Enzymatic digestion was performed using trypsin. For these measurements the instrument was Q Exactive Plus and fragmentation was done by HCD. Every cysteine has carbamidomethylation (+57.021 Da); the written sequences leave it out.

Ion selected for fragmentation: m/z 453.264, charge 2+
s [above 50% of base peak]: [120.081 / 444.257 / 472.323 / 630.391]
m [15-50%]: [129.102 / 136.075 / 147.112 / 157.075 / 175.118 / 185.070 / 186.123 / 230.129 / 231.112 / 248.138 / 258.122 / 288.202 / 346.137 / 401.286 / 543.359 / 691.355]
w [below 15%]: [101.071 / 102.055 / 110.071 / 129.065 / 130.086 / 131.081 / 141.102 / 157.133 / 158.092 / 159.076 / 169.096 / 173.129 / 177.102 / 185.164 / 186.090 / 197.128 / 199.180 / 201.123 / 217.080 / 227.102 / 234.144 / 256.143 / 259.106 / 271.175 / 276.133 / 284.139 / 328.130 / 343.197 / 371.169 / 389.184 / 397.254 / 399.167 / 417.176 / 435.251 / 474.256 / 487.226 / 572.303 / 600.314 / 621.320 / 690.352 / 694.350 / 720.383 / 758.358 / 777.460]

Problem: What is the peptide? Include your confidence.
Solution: QFSAAILR
Assignment confidence: 99%

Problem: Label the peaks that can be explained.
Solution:
101.071: a1
120.081: imm(F)
131.081: internal SA-CO
158.092: y1-NH3
159.076: internal SA
175.118: y1
248.138: a2
258.122: b2-H2O
259.106: b2-NH3
271.175: y2-NH3
276.133: b2
288.202: y2
343.197: internal SAAI
346.137: b3-NH3
401.286: y3
417.176: b4-NH3
444.257: p-H2O(2+)
472.323: y4
487.226: b5-H2O
543.359: y5
600.314: b6-H2O
630.391: y6
777.460: y7

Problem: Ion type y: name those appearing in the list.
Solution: y1, y2, y3, y4, y5, y6 and y7.

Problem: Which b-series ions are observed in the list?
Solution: b2.

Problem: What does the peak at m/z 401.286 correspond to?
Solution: m/z: 401.286 | Ion: y3 | Description: the last 3 residues (ILR), charge 1+